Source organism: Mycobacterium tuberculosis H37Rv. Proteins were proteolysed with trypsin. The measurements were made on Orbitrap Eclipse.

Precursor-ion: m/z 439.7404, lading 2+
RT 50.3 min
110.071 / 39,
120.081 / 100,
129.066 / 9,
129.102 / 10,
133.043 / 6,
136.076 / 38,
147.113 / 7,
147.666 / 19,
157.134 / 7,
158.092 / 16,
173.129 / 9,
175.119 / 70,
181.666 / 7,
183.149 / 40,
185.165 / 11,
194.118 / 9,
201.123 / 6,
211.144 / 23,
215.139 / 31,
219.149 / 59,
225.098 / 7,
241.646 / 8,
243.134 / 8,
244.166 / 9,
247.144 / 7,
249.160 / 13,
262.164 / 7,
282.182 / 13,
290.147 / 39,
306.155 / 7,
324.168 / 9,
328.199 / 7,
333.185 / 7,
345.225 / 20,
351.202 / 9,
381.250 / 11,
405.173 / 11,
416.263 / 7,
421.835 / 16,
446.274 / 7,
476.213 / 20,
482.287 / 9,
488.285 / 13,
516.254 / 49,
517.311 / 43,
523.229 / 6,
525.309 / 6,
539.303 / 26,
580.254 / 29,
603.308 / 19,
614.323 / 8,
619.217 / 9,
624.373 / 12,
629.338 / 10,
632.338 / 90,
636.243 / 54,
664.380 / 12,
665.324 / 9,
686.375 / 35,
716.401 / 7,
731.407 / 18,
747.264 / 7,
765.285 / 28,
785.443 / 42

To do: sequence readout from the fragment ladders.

With a charge of 2+, the precursor at m/z 439.7404 amounts to 877.466 Da as a neutral molecule.

y ladder, starting at 19.018 for water plus a proton, read from the C-terminus:
y1 175.119: +156.101 = R
y3 345.225: +170.106 = possibly A + V, or G + L/I (order not shown)
y4 416.263: +71.038 = A
y5 517.311: +101.048 = T
y6 632.338: +115.027 = D
y7 731.407: +99.069 = V
Last y -> MH+ (whole peptide): 147.07 = F

These steps get as far as FVDTA<170.106>R, leaving the gaps open.

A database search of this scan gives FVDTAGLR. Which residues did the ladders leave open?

GL accounts for the 170.106 gap (calc. 170.106).
Whole peptide: calculated 877.466 Da, measured 877.466.

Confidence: high
Identified fragments:
y1	175.119
y3	345.225
y4	416.263
y5	517.311
y6	632.338
y7	731.407
b2	247.144
y1-NH3	158.092
y3-NH3	328.199
y6-H2O	614.323
a2	219.149
imm(F)	120.081
Probable co-eluting peptide: VSHPIVFGHAVR (3+, m/z 440.25): b3 324.168, y4 482.287, y5 539.303, y6 686.375, y7 785.443